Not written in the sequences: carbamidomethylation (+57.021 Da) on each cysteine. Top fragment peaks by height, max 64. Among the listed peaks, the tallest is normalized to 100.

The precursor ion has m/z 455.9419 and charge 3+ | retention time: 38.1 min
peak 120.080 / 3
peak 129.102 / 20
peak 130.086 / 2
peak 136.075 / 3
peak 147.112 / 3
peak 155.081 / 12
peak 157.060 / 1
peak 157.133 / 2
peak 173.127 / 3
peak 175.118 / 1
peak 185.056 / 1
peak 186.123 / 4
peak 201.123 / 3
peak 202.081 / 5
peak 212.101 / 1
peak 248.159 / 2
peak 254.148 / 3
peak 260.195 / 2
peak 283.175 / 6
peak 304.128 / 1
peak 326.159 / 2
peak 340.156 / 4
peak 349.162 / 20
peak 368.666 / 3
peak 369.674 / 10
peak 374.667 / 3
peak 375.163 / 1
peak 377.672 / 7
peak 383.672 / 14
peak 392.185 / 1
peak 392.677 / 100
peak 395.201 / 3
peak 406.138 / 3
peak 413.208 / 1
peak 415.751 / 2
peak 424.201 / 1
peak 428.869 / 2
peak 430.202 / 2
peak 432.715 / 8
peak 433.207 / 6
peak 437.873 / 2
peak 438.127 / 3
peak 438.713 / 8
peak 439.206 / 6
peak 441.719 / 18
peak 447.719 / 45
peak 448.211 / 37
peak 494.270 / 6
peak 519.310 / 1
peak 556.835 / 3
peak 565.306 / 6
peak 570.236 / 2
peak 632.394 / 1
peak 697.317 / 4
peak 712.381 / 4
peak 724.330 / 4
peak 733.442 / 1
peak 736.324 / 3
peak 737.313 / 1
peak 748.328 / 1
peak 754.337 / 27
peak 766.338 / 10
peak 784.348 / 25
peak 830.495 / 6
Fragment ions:
| m/z | ion |
|---|---|
| 147.112 | y1 |
| 248.159 | y2 |
| 519.310 | y5 |
| 632.394 | y6 |
| 733.442 | y7 |
| 830.495 | y8 |
| 415.751 | y8 2+ |
| 556.835 | y11 2+ |
| 155.081 | b2 |
| 254.148 | b3 |
| 129.102 | y1-H2O |
| 130.086 | y1-NH3 |
| 201.123 | y4-NH3 2+ |
What it could be: {"PGVPGKPTITAVTK": 0.90}
Mods: none
Elemental formula: C62H108N16O18
Calculated mass: 1364.8028 Da
Precursor mass error: +0.8 ppm
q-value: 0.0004
Taxon: Mus musculus
Measured neutral mass: 1364.804 Da
Residues the ladder does not order: P1-G2, P4-K6, T10-V12

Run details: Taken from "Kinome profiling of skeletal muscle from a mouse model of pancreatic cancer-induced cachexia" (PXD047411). The sample was prepared from Mus musculus. Sample details: strain: C57BL/6J; material: quadriceps muscle; extract: multiplexed kinase inhibitor bead enrichment. Digestion of the proteins employed trypsin. Acquisition: HCD on Q Exactive HF.